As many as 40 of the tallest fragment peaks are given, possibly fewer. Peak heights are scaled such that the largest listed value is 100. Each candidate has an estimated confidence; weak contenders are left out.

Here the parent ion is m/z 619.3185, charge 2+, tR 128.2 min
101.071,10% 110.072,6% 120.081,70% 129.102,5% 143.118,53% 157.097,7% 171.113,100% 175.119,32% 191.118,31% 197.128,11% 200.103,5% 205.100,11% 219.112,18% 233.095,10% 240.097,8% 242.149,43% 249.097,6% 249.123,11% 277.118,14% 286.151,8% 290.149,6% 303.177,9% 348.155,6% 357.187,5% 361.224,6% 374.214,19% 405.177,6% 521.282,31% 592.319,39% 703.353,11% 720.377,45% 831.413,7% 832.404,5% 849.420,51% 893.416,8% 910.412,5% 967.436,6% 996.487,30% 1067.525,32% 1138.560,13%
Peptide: VAAFEQAFAQR
Match confidence: confident
Lower-ranked matches: none found
Modifications: none
Calculated mass: 1236.6251 Da
Explained intensity: 88%
Source protein: Spore coat polysaccharide biosynthesis protein SpsC (L490_4979, A0ABR4RGK5)
Order not fixed by the main ion series: none
Explained peaks: 175.119 is y1 +R, 303.177 is y2 +Q, 374.214 is y3 +A, 521.282 is y4 +F, 592.319 is y5 +A, 720.377 is y6 +Q, 849.420 is y7 +E, 996.487 is y8 +F, 1067.525 is y9 +A, 1138.560 is y10 +A, 171.113 is b2 +VA, 242.149 is b3 +A, 286.151 is y2-NH3, 357.187 is y3-NH3, 703.353 is y6-NH3, 831.413 is y7-H2O, 143.118 is a2, 191.118 is int AF-CO, 200.103 is int QA, 219.112 is int AF, 249.123 is int FE-CO, 277.118 is int FE, 290.149 is int AAF, 348.155 is int AFE, 405.177 is int FEQ, 101.071 is imm. Q, 120.081 is imm. F

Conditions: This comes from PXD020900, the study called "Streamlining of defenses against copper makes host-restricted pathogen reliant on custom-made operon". The sample derives from Bordetella bronchiseptica. Recorded for this sample: material: cells; medium: Stainer-Scholte medium. Cleaved with trypsin. MS/MS acquired on Q Exactive.